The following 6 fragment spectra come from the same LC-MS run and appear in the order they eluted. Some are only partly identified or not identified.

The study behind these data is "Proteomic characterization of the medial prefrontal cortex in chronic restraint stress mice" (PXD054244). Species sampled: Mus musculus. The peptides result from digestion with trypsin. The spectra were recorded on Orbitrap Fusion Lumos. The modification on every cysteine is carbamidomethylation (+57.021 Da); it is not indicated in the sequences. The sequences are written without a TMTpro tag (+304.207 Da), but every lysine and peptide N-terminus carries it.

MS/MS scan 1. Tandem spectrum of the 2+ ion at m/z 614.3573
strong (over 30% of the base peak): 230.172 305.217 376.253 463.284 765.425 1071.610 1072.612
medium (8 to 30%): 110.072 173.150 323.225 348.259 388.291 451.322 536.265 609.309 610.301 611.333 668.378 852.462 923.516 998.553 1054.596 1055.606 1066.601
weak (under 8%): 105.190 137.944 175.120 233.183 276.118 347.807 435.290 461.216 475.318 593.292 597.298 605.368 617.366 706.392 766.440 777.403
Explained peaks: no assignments
Peptide call: no peptide assigned

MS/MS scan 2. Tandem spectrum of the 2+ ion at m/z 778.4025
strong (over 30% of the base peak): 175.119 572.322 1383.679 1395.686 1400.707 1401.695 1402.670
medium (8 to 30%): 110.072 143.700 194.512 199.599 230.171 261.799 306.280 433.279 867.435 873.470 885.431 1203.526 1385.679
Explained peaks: no assignments
Peptide call: no reliable match

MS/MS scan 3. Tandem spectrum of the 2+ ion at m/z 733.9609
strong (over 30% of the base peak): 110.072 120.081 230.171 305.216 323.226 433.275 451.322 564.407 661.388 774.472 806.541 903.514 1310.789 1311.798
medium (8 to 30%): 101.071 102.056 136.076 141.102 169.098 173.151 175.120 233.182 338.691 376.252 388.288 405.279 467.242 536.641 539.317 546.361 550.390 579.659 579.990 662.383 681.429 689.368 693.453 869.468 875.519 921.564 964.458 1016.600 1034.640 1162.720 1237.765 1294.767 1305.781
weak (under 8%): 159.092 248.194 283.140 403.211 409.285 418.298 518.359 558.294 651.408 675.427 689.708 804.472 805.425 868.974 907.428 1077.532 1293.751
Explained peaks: 451.322: y1 +K | 564.407: y2 +L | 693.453: y3 +E | 806.541: y4 +L | 921.564: y5 +D | 1034.640: y6 +L | 433.275: b1 +Q | 546.361: b2 +L | 661.388: b3 +D | 774.472: b4 +L | 903.514: b5 +E | 1016.600: b6 +L | 405.279: a1 | 875.519: a5 | 101.071: imm. Q | 102.056: imm. E | 305.216: cleaved tag
Peptide call: QLDLELK
ID confidence: 60%
Other possibilities: QLDIELK 25%

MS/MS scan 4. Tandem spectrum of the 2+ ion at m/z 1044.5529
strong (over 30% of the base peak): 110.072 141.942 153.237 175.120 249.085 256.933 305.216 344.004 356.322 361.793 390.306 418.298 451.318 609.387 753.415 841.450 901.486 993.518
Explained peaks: no assignments
Peptide call: unassigned

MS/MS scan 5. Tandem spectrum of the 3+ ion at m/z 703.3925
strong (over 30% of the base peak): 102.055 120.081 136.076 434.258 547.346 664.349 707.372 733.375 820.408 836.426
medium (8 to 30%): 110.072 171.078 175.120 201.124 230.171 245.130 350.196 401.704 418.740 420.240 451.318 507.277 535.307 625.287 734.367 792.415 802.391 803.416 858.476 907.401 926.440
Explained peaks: no assignments
Peptide call: unidentified

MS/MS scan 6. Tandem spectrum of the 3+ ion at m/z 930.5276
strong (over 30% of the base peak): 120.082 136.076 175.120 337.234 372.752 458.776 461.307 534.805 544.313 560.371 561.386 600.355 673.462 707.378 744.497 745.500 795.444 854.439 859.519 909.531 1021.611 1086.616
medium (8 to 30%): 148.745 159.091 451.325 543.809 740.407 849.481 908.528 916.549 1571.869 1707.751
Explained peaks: no assignments
Peptide call: unassigned